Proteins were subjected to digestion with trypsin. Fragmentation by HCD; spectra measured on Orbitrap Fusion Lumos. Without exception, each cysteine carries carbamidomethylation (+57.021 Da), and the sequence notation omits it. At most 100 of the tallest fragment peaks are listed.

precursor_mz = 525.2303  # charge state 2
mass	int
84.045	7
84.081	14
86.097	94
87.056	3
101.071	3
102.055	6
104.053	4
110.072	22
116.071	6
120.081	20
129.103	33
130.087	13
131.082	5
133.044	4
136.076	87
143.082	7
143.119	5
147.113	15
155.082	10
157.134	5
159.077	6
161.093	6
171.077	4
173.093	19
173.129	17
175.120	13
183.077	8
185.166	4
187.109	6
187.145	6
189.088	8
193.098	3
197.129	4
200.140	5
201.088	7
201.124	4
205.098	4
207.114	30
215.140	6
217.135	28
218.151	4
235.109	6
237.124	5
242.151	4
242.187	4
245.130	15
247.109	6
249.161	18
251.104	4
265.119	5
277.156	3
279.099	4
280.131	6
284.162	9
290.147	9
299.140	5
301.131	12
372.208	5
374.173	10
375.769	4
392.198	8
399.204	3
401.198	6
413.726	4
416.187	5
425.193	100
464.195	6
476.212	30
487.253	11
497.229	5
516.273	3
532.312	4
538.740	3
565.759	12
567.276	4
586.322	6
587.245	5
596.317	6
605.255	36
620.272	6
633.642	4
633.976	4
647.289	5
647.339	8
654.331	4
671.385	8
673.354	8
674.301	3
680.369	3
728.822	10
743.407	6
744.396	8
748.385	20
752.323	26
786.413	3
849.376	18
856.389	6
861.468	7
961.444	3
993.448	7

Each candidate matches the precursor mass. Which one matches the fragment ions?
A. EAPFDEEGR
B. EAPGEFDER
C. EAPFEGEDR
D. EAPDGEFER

Choice C, EAPFEGEDR.

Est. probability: 0.99
Peak assignments: 425.193 [y7 2+] | 605.255 [y5] | 476.212 [y4] | 752.323 [y6] | 120.081 [Imm-F] | 173.093 [a2] | 849.376 [y7] | 175.120 [y1] | 374.173 [PFE internal] | 290.147 [y2] | 183.077 [b2-H2O] | 84.045 [Imm-E-H2O] | 201.088 [b2] | 102.055 [a1] | 280.131 [b3-H2O] | 587.245 [y5-H2O] | 416.187 [y7-H2O 2+]